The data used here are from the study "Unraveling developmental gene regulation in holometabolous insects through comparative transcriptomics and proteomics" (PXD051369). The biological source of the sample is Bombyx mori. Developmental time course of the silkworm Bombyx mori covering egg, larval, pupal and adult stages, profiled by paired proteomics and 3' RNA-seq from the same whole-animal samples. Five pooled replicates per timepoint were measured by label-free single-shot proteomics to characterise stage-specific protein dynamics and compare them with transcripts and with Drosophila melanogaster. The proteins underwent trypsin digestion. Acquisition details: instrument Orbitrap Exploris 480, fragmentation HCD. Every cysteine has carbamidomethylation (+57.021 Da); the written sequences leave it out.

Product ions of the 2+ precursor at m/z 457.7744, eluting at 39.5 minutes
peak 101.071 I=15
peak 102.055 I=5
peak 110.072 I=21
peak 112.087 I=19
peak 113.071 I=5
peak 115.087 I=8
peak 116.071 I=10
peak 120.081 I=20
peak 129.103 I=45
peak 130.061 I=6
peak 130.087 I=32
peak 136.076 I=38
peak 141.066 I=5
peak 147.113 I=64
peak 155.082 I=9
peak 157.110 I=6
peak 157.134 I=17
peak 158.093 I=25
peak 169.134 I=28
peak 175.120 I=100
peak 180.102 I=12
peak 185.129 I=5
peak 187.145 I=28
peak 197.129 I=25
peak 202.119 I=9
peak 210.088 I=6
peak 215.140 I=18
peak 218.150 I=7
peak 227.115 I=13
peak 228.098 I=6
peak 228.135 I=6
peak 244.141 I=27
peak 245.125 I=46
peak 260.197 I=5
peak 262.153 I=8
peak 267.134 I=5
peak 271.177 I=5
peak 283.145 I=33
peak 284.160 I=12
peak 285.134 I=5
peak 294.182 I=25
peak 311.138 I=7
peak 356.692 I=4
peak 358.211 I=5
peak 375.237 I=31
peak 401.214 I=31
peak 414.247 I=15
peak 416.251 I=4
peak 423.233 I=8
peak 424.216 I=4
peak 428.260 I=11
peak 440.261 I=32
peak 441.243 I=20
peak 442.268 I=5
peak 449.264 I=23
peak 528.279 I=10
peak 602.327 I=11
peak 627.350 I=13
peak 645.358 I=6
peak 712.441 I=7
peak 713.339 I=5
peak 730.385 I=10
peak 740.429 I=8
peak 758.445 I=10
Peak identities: y1 +R = 175.120; y5 = 645.358; y6 +L = 758.445; b4 = 528.279; b5 +V = 627.350; b6 +L = 740.429; y1-H2O = 157.110; y1-NH3 = 158.093; y2-NH3 = 271.177; a6 = 712.441; parent-NH3²⁺ = 449.264; imm E = 102.055; imm R-NH3 = 112.087
Match: RLEEVLR
Conf.: 98%
Chemical formula: C39H71N13O12
Calculated monoisotopic mass: 913.5345 Da
Explained intensity: 22%
Species: Bombyx mori
Precursor neutral mass: 913.534 Da
Residues the ladder does not order: none